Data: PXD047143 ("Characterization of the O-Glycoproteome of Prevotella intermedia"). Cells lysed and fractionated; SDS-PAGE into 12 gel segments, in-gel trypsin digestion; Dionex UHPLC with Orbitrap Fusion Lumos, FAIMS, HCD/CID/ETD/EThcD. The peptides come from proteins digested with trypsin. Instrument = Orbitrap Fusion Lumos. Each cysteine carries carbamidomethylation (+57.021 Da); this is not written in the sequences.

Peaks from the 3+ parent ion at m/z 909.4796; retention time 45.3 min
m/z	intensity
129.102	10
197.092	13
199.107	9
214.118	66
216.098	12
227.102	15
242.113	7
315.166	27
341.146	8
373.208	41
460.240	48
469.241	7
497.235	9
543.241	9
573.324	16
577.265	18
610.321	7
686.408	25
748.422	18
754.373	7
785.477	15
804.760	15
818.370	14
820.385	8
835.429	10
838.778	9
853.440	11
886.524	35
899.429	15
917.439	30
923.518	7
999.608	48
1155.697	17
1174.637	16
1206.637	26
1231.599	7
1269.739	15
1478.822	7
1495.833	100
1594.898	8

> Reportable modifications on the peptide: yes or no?
Yes. On the peptide: oxidation on M10.

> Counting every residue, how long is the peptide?
Number of residues: 26.

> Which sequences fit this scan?
1. VNTPGSVSDM[+15.9949]KVPENGVLTVLISPEK: 99%

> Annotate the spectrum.
373.208  y3
460.240  y4
573.324  y5
686.408  y6
785.477  y7
886.524  y8
999.608  y9
1155.697  y11
1269.739  y12
1495.833  y14
748.422  y14²⁺
1594.898  y15
1206.637  y23²⁺
804.760  y23³⁺
214.118  b2
315.166  b3
469.241  b5
1231.599  b12
129.102  y1-H2O
1478.822  y14-NH3
1174.637  y23-CH4SO²⁺
197.092  b2-NH3
199.107  int TP
216.098  int NT
227.102  int PE
242.113  int PGS
341.146  int PEN
497.235  int PENGV
543.241  int PGSVSD
610.321  int PENGVL